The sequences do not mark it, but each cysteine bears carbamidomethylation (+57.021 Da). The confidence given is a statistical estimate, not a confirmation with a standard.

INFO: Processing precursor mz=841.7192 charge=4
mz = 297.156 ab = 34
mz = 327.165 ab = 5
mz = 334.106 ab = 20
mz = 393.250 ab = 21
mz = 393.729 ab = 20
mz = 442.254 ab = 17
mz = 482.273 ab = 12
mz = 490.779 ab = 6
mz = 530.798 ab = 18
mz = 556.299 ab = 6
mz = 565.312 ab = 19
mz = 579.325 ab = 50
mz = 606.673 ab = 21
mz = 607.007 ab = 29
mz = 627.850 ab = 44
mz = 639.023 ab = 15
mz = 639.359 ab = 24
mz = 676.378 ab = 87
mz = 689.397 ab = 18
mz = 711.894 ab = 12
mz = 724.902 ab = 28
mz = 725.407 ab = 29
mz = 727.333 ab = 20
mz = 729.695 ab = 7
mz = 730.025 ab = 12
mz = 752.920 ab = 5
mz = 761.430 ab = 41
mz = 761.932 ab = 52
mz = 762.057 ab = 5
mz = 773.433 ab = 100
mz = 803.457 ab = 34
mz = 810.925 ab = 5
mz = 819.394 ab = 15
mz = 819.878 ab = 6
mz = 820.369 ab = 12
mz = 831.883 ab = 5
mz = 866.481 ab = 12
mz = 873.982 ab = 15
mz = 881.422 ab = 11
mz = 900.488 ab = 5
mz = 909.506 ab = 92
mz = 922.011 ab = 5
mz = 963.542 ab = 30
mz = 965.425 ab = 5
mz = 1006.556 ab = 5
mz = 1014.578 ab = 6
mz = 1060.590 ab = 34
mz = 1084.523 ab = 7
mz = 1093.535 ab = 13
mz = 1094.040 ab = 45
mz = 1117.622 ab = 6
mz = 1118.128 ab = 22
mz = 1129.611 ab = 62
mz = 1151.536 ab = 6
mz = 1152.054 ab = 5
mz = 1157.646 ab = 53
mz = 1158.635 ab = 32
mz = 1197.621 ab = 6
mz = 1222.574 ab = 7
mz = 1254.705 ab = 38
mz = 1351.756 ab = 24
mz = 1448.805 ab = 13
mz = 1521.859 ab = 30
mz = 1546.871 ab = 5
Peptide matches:
1. DHRPALLPTQPPVVPQAPPPPPPPPQQQPIR selected as M+1 - 90%
Explained intensity: 78% | Cleavages seen: 13 of 30 | From protein: RNA-binding protein 33 (RBM33, Q96EV2) | Taxon: Homo sapiens | Measured neutral mass: 3362.848 Da (M+1 peak)
Ion assignments:
internal PQA 297.16
internal PTQ 327.17
internal PPVV 393.25
y8++ 482.27
y9++ 530.80
b10-H2O++ 556.30
b10++ 565.31
y10++ 579.33
b17+++ 606.67
b17+++ iso1 607.01
y11++ 627.85
b18+++ 639.02
b18+++ iso1 639.36
y12++ 676.38
b13++ 711.89
y13++ 724.90
y13++ iso1 725.41
b14-NH3++ 752.92
b14++ 761.43
b14++ iso1 761.93
y14++ 773.43
b7 803.46
y7 866.48
b16++ 873.98
b17++ 909.51
y8 963.54
b19++ 1006.56
y9 1060.59
y21++ 1117.62
y21++ iso1 1118.13
b10 1129.61
y10 1157.65
y11 1254.71
y12 1351.76
y13 1448.81
b14 1521.86
y29-H2O++ 1546.87

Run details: organism=Homo sapiens. Conditions of this sample: strain: U2OS; treatment: hydroxyurea; time: 2 h; extract: His10-SUMO-2 conjugate purification (denaturing). The peptides come from proteins digested with trypsin. Fragmentation = HCD.